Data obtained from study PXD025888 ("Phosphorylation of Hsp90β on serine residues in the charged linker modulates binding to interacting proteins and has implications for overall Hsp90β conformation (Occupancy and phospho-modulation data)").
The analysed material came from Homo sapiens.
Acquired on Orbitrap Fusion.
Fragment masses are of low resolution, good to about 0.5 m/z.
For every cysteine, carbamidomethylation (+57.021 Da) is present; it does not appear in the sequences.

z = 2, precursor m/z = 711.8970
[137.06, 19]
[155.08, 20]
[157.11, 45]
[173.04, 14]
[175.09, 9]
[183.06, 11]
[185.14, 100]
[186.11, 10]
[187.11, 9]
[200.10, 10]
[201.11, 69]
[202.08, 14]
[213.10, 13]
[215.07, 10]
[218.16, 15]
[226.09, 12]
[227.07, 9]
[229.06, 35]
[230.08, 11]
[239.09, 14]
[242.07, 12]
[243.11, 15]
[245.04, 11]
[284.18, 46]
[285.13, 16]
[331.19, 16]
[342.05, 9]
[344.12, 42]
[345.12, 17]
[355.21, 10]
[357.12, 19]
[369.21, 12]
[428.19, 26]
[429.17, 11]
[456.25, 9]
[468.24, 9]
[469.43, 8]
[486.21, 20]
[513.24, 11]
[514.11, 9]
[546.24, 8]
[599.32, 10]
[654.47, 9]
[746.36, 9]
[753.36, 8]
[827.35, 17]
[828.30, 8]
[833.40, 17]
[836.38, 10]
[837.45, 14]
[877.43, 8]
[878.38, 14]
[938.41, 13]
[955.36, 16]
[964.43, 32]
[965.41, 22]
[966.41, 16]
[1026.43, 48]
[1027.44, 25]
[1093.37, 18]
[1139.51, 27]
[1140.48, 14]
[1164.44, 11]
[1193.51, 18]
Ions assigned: 155.08 -> y1 +K(+8), 226.09 -> y2 +A, 357.12 -> y3 +M, 486.21 -> y4 +E, 599.32 -> y5 +I, 827.35 -> y7 +NN, 955.36 -> y8 +Q, 1026.43 -> y9 +A, 1139.51 -> y10 +I, 185.14 -> b2 +AL, 284.18 -> b3 +V, 468.24 -> b5 +IA, 137.06 -> y1-H2O, 938.41 -> y8-NH3, 157.11 -> a2, 369.21 -> a4, 828.30 -> y7 M+1, 1027.44 -> y9 M+1, 1140.48 -> y10 M+1
Assignment: ALVIAQNNIEMAK(+8)
Estimated confidence: 99%
Modifications: a heavy SILAC label on K13
Chemical formula: C55[13C]6H107N15[15N]2O19S
Theoretical neutral mass: 1421.7792 Da
Precursor error: +0.2 ppm
Bonds covered: 10 of 12
From protein: E3 ubiquitin-protein ligase CBL (CBL, P22681)
Organism: Homo sapiens
Precursor neutral mass: 1421.779 Da
Residues the ladder does not order: A1-L2